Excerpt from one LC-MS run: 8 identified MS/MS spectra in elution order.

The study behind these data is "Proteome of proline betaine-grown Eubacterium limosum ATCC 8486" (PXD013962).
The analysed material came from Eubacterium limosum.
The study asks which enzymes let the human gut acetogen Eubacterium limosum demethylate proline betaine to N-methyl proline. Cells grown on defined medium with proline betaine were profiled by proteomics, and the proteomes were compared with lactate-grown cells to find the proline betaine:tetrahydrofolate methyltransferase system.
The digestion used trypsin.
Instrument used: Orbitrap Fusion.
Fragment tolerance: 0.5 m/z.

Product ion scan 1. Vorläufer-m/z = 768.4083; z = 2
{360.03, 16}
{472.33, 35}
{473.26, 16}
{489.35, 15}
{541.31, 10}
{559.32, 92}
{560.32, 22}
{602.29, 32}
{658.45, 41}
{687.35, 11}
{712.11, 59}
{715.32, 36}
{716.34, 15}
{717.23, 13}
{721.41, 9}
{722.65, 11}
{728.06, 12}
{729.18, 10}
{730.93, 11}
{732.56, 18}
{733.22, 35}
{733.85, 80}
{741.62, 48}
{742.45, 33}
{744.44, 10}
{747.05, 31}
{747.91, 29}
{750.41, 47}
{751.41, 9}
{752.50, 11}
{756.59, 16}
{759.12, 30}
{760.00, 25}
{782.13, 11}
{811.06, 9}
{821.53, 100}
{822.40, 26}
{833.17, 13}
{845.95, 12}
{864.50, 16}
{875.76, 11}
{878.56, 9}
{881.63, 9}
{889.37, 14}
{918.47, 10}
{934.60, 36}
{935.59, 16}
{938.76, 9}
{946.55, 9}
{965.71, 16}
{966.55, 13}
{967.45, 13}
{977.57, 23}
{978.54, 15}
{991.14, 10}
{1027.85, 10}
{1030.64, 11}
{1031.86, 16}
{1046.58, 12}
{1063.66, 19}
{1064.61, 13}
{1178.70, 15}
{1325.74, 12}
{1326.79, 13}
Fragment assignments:
y4	472.33
y5	559.32
y6	658.45
y7	821.53
y8	934.60
y9	1063.66
y10	1178.70
y11	1325.74
y12++	712.11
b4	473.26
b5	602.29
b6	715.32
b7	878.56
b8	977.57
b9-H2O or y9-NH3	1046.58
p-H2O++	759.12
y5 iso1	560.32
b6 iso1	716.34
y7 iso1	822.40
y8 iso1	935.59
b8 iso1	978.54
Call: IPFDEIYVSPISR
Match probability: 0.99
Other candidates: none
PTMs: none
Monoisotopic mass: 1534.8031 Da
Intensity explained: 47%
Bonds covered: 9 of 12
Residues whose order the peaks leave open: P10-R13

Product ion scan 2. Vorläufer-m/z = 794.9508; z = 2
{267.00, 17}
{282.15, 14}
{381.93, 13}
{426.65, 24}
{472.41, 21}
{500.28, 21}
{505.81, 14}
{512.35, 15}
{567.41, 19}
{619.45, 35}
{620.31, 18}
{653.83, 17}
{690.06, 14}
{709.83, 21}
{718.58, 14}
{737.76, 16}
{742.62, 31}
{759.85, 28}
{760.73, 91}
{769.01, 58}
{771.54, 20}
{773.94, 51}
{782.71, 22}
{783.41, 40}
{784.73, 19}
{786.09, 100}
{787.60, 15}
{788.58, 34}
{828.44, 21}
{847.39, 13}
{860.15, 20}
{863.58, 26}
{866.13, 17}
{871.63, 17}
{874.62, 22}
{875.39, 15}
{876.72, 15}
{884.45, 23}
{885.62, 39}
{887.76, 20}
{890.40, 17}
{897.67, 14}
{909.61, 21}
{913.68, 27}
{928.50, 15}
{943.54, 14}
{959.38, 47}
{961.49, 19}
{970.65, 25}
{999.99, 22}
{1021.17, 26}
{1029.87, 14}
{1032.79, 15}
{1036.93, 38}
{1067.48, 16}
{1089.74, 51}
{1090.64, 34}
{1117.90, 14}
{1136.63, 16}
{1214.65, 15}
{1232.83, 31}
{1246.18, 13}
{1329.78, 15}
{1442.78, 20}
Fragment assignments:
y4	472.41
y5	619.45
y6	718.58
y8	874.62
y9	961.49
y10	1032.79
y11	1089.74
b5	500.28
b10	871.63
b11	970.65
b13	1232.83
b14	1329.78
b15	1442.78
b13-H2O	1214.65
p-H2O++	786.09
y5 iso1	620.31
y11 iso1	1090.64
Call: VLSSLGASGVVFDPLK
Match probability: 0.99
Other candidates: none
PTMs: none
Monoisotopic mass: 1587.8872 Da
Intensity explained: 30%
Bonds covered: 10 of 15
Residues whose order the peaks leave open: V1-L5, G9-V10

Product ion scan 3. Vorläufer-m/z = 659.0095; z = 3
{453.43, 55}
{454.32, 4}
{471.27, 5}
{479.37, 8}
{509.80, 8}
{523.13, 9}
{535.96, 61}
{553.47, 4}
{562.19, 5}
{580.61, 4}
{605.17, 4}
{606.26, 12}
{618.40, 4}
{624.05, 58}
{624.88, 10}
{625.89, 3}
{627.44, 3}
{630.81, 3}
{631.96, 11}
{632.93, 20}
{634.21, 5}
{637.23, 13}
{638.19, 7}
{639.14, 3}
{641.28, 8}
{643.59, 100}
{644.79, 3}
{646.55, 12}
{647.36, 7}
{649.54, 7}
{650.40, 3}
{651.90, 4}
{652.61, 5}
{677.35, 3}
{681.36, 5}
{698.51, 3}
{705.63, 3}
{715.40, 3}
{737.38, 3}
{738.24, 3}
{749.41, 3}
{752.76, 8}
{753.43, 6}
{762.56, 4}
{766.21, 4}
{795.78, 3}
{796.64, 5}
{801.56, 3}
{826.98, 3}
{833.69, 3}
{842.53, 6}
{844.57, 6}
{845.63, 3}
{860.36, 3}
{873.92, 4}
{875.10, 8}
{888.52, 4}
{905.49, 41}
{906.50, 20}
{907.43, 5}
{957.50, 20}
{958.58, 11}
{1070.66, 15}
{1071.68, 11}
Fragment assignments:
y4	523.13
y8	905.49
y8++	453.43
y9++	509.80
y13++	752.76
b4	471.27
b6	715.40
b7	844.57
b8	957.50
b8++	479.37
b9	1070.66
b9++	535.96
b7 iso1	845.63
y8 iso1	906.50
b8 iso1	958.58
b9 iso1	1071.68
Call: VEEIPFEIIPGEVANYR
Match probability: 0.90
Other candidates: none
PTMs: none
Monoisotopic mass: 1974.0098 Da
Intensity explained: 41%
Bonds covered: 6 of 16
Residues whose order the peaks leave open: V1-I4, P5-F6, P10-V13, A14-R17

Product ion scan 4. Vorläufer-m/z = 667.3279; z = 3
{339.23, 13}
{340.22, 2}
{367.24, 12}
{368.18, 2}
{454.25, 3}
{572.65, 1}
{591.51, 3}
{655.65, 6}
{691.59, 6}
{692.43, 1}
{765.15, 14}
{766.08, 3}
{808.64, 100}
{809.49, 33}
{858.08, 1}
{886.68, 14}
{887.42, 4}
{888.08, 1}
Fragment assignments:
y11++	691.59
y12++	765.15
y13++	808.64
y15++	886.68
b4-H2O	367.24
b5-H2O	454.25
b4-H2O iso1	368.18
Call: EVGVSFDC[Carbamidomethyl]EEALEIFKK
Match probability: 0.90
Other candidates: none
PTMs: carbamidomethylation on C8
Monoisotopic mass: 1998.9608 Da
Intensity explained: 68%
Bonds covered: 4 of 16
Residues whose order the peaks leave open: E1-V2, G3-V4, D7-K17

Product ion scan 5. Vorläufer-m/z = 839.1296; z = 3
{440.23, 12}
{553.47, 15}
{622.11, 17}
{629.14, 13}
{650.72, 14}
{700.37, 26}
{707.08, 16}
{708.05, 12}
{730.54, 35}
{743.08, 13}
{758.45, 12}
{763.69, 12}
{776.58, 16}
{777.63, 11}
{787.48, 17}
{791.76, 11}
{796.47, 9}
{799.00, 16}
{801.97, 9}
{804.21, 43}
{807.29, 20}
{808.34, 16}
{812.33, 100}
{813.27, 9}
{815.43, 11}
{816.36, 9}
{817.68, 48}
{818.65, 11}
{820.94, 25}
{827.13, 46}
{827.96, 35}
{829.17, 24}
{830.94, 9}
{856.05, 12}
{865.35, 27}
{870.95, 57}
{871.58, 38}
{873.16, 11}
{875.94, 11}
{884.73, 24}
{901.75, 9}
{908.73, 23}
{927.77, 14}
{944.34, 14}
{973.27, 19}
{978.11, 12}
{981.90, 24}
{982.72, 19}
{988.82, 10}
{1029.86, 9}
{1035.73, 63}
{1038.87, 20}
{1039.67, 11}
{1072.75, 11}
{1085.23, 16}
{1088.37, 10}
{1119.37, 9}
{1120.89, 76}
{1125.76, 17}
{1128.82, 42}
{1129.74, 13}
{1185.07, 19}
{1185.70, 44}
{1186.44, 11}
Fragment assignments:
y6	730.54
y13++	650.72
y18++	865.35
y19++	908.73
y21++	1038.87
b5	440.23
b6	553.47
b7	700.37
b8	787.48
b17++	743.08
b24++	1128.82
b25++	1185.07
b21++ or y8	944.34
Call: AIVGVLFSGGSLDGPGGSTITQQLIK
Match probability: 0.99
Other candidates: none
PTMs: none
Monoisotopic mass: 2514.3694 Da
Intensity explained: 20%
Bonds covered: 9 of 25
Residues whose order the peaks leave open: A1-V5, G9-D13, G14-G17, S18-I20, T21-L24

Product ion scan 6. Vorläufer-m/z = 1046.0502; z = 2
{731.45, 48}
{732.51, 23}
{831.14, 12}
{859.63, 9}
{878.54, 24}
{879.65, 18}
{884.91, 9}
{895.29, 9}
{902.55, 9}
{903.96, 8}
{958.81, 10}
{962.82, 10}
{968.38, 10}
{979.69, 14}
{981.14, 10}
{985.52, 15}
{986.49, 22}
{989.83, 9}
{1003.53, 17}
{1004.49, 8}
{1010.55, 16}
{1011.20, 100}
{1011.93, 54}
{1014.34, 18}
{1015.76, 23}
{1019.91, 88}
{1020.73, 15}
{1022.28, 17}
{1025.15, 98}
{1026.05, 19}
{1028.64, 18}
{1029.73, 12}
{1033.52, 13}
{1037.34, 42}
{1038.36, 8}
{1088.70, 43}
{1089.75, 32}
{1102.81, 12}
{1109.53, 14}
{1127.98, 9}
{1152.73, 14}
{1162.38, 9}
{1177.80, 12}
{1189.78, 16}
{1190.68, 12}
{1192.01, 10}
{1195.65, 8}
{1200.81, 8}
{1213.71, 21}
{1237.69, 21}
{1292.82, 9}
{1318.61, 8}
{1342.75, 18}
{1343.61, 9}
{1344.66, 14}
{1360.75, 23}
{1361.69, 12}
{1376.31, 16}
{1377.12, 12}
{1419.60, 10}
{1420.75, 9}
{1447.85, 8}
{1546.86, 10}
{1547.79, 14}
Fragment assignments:
y6	731.45
y7	878.54
y9	1088.70
y10	1189.78
y14	1546.86
y19++	1010.55
b10	902.55
b11	1003.53
b13	1213.71
b14	1360.75
b11-H2O	985.52
b11-NH3	986.49
b13-H2O	1195.65
b14-H2O	1342.75
p-H2O++	1037.34
y6 iso1	732.51
b11 iso1	1004.49
y9 iso1	1089.75
y10 iso1	1190.68
b14-H2O iso1	1343.61
b14 iso1	1361.69
Call: ATMAGLGNGETPIFPVQIFK
Match probability: 0.90
Other candidates: none
PTMs: none
Monoisotopic mass: 2090.0870 Da
Intensity explained: 34%
Bonds covered: 6 of 19
Residues whose order the peaks leave open: T2-L6, G7-E10, P12-I13, P15-K20

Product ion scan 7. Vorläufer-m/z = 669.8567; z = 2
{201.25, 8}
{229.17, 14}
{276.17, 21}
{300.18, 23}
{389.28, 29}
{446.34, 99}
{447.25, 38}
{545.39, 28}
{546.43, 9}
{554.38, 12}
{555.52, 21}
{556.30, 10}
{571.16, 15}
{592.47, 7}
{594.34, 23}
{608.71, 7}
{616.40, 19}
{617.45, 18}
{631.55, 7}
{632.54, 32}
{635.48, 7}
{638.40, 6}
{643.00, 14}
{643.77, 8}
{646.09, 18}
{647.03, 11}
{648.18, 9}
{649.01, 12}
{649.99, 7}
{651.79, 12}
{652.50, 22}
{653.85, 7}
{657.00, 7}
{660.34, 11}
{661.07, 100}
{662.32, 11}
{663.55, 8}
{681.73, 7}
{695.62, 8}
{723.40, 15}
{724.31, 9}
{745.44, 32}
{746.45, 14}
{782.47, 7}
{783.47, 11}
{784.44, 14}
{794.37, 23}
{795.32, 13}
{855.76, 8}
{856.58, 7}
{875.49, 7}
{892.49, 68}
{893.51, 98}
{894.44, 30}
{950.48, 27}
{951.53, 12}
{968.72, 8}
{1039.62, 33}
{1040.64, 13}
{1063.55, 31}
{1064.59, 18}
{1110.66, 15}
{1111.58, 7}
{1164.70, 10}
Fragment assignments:
y2	276.17
y3	389.28
y4	446.34
y5	545.39
y6	616.40
y7	745.44
y8	892.49
y9	1039.62
y10	1110.66
b2	229.17
b3	300.18
b5	594.34
b6	723.40
b7	794.37
b8	893.51
b9	950.48
b10	1063.55
b11	1164.70
a2	201.25
p-H2O++	661.07
y5 iso1	546.43
b6 iso1	724.31
y7 iso1	746.45
b7 iso1	795.32
b8 iso1	894.44
b9 iso1	951.53
y9 iso1	1040.64
b10 iso1	1064.59
y10 iso1	1111.58
Call: DLAFFEAVGLTR
Match probability: 0.99
Other candidates: none
PTMs: none
Monoisotopic mass: 1337.6980 Da
Intensity explained: 67%
Bonds covered: 10 of 11
Residues whose order the peaks leave open: D1-L2

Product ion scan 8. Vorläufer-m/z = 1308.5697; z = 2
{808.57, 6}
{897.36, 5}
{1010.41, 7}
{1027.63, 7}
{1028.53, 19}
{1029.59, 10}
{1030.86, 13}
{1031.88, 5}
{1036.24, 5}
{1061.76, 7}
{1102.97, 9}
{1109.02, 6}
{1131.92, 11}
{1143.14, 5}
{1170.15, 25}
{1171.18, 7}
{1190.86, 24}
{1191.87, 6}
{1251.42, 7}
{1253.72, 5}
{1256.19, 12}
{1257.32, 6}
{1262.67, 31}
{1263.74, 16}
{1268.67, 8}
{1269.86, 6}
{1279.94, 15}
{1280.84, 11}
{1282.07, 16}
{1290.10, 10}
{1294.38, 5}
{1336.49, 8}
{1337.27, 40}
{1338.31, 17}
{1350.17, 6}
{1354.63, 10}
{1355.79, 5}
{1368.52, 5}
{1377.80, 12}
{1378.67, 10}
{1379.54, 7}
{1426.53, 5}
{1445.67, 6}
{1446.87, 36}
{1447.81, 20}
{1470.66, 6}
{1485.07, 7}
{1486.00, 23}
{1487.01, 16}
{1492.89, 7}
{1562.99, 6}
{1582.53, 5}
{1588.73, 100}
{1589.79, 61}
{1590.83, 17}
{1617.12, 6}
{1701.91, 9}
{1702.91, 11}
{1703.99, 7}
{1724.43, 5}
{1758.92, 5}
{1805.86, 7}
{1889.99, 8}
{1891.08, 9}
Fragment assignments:
y6	808.57
y10	1262.67
y11	1377.80
y13	1588.73
y14	1701.91
y16	1889.99
b9	1028.53
b12	1354.63
b8-H2O	897.36
b9-H2O	1010.41
b9 iso1	1029.59
y10 iso1	1263.74
b12 iso1	1355.79
y11 iso1	1378.67
y13 iso1	1589.79
y14 iso1	1702.91
y16 iso1	1891.08
Call: EDGVYYGMLPNDPEIDYFGYMK
Match probability: 0.90
Other candidates: none
PTMs: none
Monoisotopic mass: 2615.1236 Da
Intensity explained: 40%
Bonds covered: 6 of 21
Residues whose order the peaks leave open: E1-Y6, G7-M8, P10-N11, P13-D16, Y17-K22